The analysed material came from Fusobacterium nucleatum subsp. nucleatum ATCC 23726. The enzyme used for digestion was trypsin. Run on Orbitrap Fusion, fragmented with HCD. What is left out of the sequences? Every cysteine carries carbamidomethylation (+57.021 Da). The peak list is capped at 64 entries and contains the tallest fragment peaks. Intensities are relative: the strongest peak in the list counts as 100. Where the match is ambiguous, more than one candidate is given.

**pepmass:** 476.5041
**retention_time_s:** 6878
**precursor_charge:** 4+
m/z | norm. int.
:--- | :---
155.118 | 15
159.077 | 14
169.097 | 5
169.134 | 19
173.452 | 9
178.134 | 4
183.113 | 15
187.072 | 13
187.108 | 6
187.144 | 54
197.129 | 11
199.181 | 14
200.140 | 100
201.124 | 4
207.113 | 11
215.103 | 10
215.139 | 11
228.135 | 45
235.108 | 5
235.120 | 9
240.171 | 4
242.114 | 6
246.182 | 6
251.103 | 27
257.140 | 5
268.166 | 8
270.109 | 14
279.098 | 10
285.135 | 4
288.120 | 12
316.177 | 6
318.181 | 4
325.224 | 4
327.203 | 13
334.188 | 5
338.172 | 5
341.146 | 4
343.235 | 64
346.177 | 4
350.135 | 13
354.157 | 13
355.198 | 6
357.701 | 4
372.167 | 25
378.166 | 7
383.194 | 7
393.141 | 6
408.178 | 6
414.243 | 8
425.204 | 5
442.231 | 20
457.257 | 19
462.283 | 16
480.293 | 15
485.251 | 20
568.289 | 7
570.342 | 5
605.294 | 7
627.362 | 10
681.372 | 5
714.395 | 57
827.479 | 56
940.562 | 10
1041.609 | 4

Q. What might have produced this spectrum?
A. NIVDYADATILSFHPVK
ID confidence: very high
Lower-ranked matches: none

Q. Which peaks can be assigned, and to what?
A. 200.140 [a2], 343.235 [y3], 714.395 [y6], 827.479 [y7], 187.144 [int(TI-28)], 228.135 [b2], 251.103 [int(DY-28)], 372.167 [int(SFH)], 485.251 [int(LSFH)], 442.231 [b4], 169.134 [int(PV-28)], 462.283 [y4-18], 480.293 [y4], 183.113 [int(LS-18)], 159.077 [int(AD-28)], 270.109 [int(DAT-18)], 187.072 [int(AD)], 350.135 [int(DYA)], 327.203 [b3], 354.157 [int(SFH-18)], 288.120 [int(DAT)], 207.113 [int(YA-28)], 197.129 [int(PV)], 215.139 [int(TI)], 215.103 [int(VD)], 279.098 [int(DY)], 627.362 [y5], 940.562 [y8], 235.120 [int(HP)], 414.243 [y7(2+)], 605.294 [b5], 378.166 [int(VDY)], 246.182 [y2], 187.108 [int(VD-28)], 257.140 [int(FH-28)], 334.188 [int(HPV)], 235.108 [int(YA)], 425.204 [b4-17], 285.135 [int(FH)], 357.701 [y6(2+)], 201.124 [int(LS)], 325.224 [y3-18], 1041.609 [y9]